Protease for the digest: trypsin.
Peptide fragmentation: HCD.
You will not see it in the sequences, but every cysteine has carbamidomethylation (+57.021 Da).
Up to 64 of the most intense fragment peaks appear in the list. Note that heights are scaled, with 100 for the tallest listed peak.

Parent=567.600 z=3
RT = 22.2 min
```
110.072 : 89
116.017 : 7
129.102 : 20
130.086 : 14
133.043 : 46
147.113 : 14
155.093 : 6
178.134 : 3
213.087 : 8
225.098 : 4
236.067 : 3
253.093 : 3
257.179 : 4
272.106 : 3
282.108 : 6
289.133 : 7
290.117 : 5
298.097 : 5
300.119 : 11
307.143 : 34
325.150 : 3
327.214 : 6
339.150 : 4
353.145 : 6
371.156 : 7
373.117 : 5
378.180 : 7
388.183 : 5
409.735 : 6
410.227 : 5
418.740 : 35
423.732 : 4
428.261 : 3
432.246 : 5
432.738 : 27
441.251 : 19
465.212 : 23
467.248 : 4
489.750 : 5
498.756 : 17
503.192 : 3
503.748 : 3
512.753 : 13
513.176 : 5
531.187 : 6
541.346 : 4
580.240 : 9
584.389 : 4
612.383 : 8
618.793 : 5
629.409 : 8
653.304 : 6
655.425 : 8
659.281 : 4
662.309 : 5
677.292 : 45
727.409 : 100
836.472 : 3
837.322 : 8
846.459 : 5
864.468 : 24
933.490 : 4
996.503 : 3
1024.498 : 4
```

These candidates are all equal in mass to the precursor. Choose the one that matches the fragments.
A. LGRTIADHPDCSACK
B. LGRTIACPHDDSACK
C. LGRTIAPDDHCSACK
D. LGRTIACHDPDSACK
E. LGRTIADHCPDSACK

E = LGRTIADHCPDSACK. The b and y ion matches total 14 for A, 11 for B, 10 for C, 15 for D and 19 for E.

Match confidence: 99%
Peak identities: imm H = 110.072, y1-H2O = 129.102, y1-NH3 = 130.086, imm C(cam) = 133.043, y1 = 147.113, PD internal = 213.087, DH-CO internal = 225.098, DH internal = 253.093, y5-NH3++ = 282.108, y2-H2O = 289.133, y2-NH3 = 290.117, HC internal = 298.097, PDS internal = 300.119, y2 = 307.143, b3 = 327.214, y6++ = 339.150, PDSA internal = 371.156, CPD internal = 373.117, y3 = 378.180, b8-H2O++ = 423.732, b4 = 428.261, b8++ = 432.738, y4 = 465.212, b9-H2O++ = 503.748, b9++ = 512.753, PDSAC internal = 531.187, b5 = 541.346, y5 = 580.240, a6 = 584.389, b6 = 612.383, b11++ = 618.793, b12-H2O++ = 653.304, y6-H2O = 659.281, b12++ = 662.309, y6 = 677.292, b7 = 727.409, a8 = 836.472, y7 = 837.322, b8-H2O = 846.459, b8 = 864.468, a9 = 996.503, b9 = 1024.498